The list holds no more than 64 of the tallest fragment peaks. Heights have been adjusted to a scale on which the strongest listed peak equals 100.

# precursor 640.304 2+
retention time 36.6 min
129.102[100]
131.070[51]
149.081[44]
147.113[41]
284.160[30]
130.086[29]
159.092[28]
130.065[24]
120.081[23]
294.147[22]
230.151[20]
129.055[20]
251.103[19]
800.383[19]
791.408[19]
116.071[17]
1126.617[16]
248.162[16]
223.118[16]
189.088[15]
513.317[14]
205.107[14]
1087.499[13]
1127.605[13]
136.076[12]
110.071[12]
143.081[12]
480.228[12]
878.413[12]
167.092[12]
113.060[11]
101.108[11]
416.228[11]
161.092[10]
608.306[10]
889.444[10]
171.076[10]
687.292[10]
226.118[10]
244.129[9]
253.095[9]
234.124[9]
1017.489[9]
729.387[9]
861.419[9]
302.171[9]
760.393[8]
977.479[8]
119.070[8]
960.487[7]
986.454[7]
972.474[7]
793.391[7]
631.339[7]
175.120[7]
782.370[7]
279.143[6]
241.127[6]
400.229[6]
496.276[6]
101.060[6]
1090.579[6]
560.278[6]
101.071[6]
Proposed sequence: KDNEAEIWM(+15.99)K [0.99]
PTMs: oxidation on M9
Molecular formula: C55H86N14O19S
Matched intensity: 39%
Cleavages seen: 6 of 9
Protein: Protein O-mannosyl-transferase TMTC3 (TMTC3, Q6ZXV5)
Position in protein: 684-693
Species: Homo sapiens
Residues the ladder does not order: K1-D2, N3-E4, A5-E6
Peak labels: 101.108: a1; 129.102: y1-H2O; 130.086: y1-NH3; 147.113: y1; 159.092: immonium W; 226.118: b2-H2O; 230.151: y2-CH4SO; 244.129: b2; 294.147: y2; 416.228: y3-CH4SO; 480.228: y3; 608.306: prec-CH4SO²⁺; 687.292: b6; 729.387: y6-CH4SO; 782.370: b7-H2O; 793.391: y6; 800.383: b7; 972.474: y8-CH4SO; 986.454: b8; 1087.499: y9-CH4SO

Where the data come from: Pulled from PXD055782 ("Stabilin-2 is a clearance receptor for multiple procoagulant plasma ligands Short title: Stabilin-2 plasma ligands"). Sample from Homo sapiens. Sample details: material: cultured cells incubated with human plasma; treatment: human plasma and biotin (TurboID proximity labeling); extract: streptavidin pull-down of biotinylated proteins. The protease used was trypsin. Instrument: Q Exactive; fragmentation: HCD.